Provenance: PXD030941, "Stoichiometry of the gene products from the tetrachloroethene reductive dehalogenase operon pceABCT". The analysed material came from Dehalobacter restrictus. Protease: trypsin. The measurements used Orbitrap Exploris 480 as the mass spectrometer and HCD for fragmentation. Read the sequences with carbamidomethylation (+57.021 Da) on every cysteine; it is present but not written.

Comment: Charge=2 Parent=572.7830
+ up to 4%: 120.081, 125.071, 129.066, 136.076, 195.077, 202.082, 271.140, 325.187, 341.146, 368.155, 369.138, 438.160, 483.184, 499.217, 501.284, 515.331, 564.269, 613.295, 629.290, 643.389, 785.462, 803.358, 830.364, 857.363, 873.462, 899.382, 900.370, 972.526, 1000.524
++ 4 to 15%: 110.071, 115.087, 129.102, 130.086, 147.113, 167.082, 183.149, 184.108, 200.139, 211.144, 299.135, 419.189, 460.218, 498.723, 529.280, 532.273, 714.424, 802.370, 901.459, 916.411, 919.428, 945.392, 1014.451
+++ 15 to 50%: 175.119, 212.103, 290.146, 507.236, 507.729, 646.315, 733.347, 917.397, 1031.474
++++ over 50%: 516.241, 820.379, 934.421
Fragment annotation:
| m/z | ion |
|---|---|
| 175.119 | y1 |
| 183.149 | a2 |
| 184.108 | int(PN-CO) |
| 202.082 | int(NS) |
| 211.144 | b2 |
| 212.103 | int(PN) |
| 290.146 | y2 |
| 299.135 | int(PNS) |
| 325.187 | b3 |
| 419.189 | y3 |
| 507.236 | y9-H2O++ |
| 507.729 | y9-NH3++ |
| 516.241 | y9++ |
| 532.273 | y4 |
| 564.269 | precursor-NH3++ |
| 613.295 | b6 |
| 629.290 | y5-NH3 |
| 646.315 | y5 |
| 733.347 | y6 |
| 802.370 | y7-H2O |
| 803.358 | y7-NH3 |
| 820.379 | y7 |
| 916.411 | y8-H2O |
| 917.397 | y8-NH3 |
| 934.421 | y8 |
| 1014.451 | y9-NH3 |
| 1031.474 | y9 |
Best match: IPNSSNLEDR
Confidence: 99%
Modifications: none
Error: -0.5 ppm
Matched intensity: 81%
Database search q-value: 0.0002
Measured neutral mass: 1143.551 Da
Cleavage: one end was not made by the enzyme